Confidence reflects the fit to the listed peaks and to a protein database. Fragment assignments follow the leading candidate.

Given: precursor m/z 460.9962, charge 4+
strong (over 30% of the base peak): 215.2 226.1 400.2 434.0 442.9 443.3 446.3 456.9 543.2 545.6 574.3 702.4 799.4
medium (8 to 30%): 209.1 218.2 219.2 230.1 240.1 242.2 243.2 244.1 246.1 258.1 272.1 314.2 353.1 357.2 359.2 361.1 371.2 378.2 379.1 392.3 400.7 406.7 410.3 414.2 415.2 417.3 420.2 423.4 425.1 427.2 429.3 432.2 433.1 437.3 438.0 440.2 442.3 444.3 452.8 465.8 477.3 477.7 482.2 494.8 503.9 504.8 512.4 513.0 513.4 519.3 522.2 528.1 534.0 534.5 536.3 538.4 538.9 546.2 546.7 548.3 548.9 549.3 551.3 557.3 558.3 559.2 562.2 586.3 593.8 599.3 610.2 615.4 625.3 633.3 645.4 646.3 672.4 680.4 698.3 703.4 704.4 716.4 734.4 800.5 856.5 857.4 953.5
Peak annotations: 359.2 y3 +ALR | 446.3 y4 +S | 574.3 y5 +Q | 645.4 y6 +A | 702.4 y7 +G | 799.4 y8 +P | 856.5 y9 +G | 953.5 y10 +P | 477.3 y10²⁺ | 230.1 b3 +ATG | 557.3 y5-NH3 or y17³⁺ | 703.4 y7 iso1 | 800.5 y8 iso1
Candidate: ATGGN(+0.98)RTKTPGPGAQSALR
Estimated confidence: likely
Close rivals: ATGGNR(+0.98)TKTPGPGAQSALR (unlikely)
The site of the modification is ambiguous.

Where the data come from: Sample species: Homo sapiens. Sample details: strain: HEK293A; material: cells; genotype: co-transfected NTD-RRP1B and CTD-PP1g split TurboID; treatment: biotin labeling; time: 4 h biotin labeling; extract: streptavidin affinity purification, on-bead digestion. Peptides were generated by digestion with trypsin. These are HCD spectra acquired on LTQ Orbitrap. MS2 resolution: low (0.5 m/z tolerance).